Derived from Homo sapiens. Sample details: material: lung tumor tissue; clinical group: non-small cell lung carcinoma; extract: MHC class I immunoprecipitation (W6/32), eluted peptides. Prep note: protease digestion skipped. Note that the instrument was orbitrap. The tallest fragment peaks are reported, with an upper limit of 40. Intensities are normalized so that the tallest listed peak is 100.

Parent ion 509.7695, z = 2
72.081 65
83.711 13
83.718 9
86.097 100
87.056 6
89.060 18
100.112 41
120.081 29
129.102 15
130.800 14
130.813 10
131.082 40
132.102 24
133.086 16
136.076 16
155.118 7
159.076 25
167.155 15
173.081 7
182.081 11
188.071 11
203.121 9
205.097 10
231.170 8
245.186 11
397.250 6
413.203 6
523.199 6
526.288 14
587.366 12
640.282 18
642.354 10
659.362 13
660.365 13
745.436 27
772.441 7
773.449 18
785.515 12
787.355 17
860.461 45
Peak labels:
immonium L/I: 86.097
a2: 131.082
b2: 159.076
y1: 205.097
y4: 587.366
y6: 745.436
y7: 860.461
First choice: SADGTLRLW [0.50]; or SADASIRIW [0.45]
Another sequence also explains some of the peaks.
Neutral mass: 1017.524 Da